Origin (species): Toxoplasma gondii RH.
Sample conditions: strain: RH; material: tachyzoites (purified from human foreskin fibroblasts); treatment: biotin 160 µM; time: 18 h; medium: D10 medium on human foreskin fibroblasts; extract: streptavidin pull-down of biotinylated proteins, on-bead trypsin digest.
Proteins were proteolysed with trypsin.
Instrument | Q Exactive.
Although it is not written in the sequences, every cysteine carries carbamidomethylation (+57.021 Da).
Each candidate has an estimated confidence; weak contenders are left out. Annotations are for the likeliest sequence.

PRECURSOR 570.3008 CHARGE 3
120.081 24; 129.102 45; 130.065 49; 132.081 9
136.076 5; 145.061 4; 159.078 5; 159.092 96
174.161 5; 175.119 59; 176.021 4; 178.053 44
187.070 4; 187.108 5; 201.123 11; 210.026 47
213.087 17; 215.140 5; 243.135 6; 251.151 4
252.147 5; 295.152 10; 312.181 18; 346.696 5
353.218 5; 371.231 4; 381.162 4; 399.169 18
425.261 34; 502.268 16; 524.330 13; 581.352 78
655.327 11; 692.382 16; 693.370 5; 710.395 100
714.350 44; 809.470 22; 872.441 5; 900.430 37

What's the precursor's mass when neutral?
It is 1707.881 Da, since (m/z − 1.00728) × 3 gives that value.

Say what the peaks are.
y1 +R = 175.119 | y2 +H = 312.181 | y3 +I = 425.261 | y4 +V = 524.330 | y5 +G = 581.352 | y6 +E = 710.395 | y7 +V = 809.470 | b3 +KLE = 371.231 | b4 +M = 502.268 | b6 +PD = 714.350 | b7 +W = 900.430 | y2-NH3 = 295.152 | y6-H2O = 692.382 | y6-NH3 = 693.370 | y6-H2O++ = 346.696 | b3-H2O = 353.218 | EG-CO internal = 159.078 | EG internal = 187.070 | PD internal = 213.087 | LE-CO internal = 215.140 | LE internal = 243.135 | IH internal = 251.151 | PDW internal = 399.169 | immonium W = 159.092

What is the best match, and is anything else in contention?
KLEMPDWVEGVIHR
Estimated probability: 99%

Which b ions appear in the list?
b3, b4, b6 and b7.

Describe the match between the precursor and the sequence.
Error +2.3 ppm vs. calculated m/z 570.2995.

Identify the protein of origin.
KH domain protein (TGVEG_241170, A0A125YU86), residues 876 to 889; it is shared, with other genes numbering 1.

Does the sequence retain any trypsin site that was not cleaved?
n = 1; after K1.